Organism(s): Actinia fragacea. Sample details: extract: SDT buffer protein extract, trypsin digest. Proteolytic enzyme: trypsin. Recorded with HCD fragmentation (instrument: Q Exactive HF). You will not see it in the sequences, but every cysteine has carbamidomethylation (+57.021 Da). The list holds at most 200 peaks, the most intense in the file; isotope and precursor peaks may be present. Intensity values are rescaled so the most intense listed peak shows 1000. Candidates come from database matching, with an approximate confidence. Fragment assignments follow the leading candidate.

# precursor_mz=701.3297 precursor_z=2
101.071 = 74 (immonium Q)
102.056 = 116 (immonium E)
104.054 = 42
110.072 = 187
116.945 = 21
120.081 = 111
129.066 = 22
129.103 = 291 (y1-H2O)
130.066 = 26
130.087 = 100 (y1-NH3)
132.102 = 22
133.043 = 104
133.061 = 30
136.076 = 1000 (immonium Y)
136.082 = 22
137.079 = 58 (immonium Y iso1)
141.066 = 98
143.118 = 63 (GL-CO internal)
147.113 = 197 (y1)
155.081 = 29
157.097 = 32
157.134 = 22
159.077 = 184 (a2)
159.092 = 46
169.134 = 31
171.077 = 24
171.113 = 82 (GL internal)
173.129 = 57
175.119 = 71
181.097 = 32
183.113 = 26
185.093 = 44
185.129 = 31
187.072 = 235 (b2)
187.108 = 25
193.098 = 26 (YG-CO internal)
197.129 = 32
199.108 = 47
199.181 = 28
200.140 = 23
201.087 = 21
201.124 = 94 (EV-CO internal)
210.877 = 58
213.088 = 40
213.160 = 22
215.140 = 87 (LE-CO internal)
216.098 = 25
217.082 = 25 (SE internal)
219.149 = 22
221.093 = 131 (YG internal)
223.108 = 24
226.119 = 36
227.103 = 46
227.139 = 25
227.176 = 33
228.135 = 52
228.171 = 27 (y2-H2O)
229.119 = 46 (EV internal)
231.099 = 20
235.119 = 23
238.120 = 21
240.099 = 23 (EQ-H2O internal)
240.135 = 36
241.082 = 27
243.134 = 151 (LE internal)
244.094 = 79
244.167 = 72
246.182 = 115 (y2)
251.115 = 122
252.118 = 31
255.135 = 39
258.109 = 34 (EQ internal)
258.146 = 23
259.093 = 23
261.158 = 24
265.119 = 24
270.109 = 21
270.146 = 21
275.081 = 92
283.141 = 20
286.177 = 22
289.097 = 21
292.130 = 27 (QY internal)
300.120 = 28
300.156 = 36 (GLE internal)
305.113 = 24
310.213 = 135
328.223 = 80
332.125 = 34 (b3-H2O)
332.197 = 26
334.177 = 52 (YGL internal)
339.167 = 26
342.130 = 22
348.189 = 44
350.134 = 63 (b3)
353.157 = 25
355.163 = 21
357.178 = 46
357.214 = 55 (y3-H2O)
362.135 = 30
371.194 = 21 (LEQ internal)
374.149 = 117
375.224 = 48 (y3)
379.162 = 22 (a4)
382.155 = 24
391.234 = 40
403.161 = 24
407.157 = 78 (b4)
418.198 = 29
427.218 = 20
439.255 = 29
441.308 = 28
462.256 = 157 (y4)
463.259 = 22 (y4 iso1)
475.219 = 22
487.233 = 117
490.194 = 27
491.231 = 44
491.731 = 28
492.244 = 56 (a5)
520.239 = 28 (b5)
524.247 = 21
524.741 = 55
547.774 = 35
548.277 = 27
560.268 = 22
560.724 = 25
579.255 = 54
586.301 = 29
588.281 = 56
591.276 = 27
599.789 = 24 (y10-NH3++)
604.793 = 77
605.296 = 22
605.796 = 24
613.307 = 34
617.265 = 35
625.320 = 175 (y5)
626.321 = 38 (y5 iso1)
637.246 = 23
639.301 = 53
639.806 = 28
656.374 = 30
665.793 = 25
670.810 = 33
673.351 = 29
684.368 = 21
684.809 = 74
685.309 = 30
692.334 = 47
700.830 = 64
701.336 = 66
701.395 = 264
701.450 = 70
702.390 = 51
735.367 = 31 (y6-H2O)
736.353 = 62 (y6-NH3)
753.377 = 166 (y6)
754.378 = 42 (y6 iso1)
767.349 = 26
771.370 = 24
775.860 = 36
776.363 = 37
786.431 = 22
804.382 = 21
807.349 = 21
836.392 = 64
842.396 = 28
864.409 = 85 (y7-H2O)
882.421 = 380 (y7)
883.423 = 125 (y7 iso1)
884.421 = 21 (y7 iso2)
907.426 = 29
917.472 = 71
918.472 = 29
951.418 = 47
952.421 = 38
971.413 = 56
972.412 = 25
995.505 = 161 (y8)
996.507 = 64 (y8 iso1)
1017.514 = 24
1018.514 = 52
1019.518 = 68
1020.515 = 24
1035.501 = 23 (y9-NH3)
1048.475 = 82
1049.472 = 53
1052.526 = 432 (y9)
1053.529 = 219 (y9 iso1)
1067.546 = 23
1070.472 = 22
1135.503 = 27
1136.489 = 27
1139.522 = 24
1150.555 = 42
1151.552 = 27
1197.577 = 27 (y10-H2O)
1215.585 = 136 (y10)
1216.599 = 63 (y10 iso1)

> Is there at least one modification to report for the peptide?
Negative.

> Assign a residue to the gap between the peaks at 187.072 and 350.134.
The match is tyrosine (Y): gap 163.062, residue mass 163.063.

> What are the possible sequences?
GEYGLEQYSEVK, probability 99%

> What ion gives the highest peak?
m/z 136.076: immonium Y, the immonium ion of tyrosine.

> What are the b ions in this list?
b2, b3, b4 and b5.

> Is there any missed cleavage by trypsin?
None were missed.